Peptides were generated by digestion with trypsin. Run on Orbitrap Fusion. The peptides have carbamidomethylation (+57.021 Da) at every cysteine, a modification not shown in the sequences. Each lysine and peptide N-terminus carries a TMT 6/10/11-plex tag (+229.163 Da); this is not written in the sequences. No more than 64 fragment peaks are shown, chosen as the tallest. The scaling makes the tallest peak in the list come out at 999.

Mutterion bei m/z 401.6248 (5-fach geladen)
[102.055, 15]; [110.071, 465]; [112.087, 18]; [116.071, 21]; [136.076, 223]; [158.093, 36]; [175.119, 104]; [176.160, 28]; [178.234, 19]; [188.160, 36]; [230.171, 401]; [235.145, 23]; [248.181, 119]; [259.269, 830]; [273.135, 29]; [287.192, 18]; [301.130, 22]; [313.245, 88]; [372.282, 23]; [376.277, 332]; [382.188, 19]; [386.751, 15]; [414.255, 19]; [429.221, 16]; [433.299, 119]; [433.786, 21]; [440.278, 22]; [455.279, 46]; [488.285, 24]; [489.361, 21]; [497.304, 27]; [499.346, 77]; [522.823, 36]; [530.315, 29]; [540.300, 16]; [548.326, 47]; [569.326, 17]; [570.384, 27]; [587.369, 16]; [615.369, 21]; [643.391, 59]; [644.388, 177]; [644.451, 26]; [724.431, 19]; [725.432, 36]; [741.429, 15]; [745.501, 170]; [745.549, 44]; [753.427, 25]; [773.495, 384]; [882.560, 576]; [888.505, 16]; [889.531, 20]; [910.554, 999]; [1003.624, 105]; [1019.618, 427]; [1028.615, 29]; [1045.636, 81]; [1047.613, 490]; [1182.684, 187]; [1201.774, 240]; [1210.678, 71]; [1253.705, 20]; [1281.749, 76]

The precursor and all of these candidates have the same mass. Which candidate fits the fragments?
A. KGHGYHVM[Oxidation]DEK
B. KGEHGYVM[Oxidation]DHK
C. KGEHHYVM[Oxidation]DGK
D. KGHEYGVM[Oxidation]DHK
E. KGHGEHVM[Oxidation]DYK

Candidate C, KGEHHYVM[Oxidation]DGK.

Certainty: good, 95%
Ion assignments: {"imm. E": 102.06, "imm. H": 110.07, "imm. Y": 136.08, "cleaved tag": 230.17, "HY-CO internal": 273.14, "HY internal": 301.13, "y1": 376.28, "y2": 433.30, "y3-H2O": 530.32, "y3": 548.33, "b2": 644.45, "a3": 745.50, "b3": 773.50, "a4": 882.56, "b4": 910.55, "a5": 1019.62, "b5": 1047.61, "a6": 1182.68, "b6": 1210.68}